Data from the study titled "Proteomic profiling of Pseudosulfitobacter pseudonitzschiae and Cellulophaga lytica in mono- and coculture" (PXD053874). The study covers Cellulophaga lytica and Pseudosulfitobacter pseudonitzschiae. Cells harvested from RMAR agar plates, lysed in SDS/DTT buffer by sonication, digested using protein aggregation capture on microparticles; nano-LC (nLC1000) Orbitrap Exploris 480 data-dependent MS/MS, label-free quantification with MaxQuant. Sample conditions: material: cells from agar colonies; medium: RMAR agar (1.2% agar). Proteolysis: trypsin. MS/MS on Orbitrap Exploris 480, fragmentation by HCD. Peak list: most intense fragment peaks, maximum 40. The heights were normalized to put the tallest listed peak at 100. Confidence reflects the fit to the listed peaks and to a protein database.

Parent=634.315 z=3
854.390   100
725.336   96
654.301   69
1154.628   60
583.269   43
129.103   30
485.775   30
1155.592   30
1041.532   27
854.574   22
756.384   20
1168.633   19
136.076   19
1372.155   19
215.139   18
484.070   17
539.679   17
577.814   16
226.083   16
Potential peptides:
  NQFTAALSTIEAAYNMR - 0.90
Elemental formula: C82H129N23O27S | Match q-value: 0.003 | From protein: Peptidase M14 carboxypeptidase A (Celly_0132, F0RG07) | Species: Cellulophaga lytica | Order not fixed by the main ion series: N1-F3, T4-I10, Y14-R17
Peak assignments: [(854.390, "y7+"), (725.336, "y6+"), (654.301, "y5+"), (583.269, "y4+"), (756.384, "y14++"), (136.076, "immonium Y"), (215.139, "int(TI)"), (226.083, "b2-NH3+")]